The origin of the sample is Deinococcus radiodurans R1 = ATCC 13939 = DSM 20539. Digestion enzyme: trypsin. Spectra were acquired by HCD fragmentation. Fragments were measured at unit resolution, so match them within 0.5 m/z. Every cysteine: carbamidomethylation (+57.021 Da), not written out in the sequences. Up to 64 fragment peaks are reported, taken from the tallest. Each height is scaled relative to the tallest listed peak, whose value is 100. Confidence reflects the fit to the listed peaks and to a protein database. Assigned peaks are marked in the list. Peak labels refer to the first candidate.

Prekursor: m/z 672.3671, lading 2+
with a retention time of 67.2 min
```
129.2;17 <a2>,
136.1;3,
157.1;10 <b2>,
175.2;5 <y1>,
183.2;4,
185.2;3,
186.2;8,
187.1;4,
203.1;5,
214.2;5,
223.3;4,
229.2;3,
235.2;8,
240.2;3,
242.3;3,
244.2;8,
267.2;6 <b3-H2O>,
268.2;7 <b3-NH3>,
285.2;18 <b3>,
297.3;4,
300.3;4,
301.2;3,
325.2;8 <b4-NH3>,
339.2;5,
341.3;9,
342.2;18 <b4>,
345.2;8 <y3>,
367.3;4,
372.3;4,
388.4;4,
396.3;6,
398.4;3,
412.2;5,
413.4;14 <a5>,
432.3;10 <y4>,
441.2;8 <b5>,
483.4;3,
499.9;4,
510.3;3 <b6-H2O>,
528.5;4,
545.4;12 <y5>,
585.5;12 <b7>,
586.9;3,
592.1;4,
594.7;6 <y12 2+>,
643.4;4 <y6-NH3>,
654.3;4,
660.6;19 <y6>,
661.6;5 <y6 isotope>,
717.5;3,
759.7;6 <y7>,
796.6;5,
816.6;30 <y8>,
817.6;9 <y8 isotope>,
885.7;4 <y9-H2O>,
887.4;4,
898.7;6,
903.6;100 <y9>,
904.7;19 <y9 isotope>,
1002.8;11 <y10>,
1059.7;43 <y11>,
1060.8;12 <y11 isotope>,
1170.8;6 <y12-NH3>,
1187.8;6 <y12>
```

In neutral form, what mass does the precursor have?
It comes to 1342.720 Da, via (m/z − 1.00728) × 2.

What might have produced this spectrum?
GVQGVSGVDISGLR (0.99)

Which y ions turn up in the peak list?
y1, y3, y4, y5, y6, y7, y8, y9, y10, y11 and y12.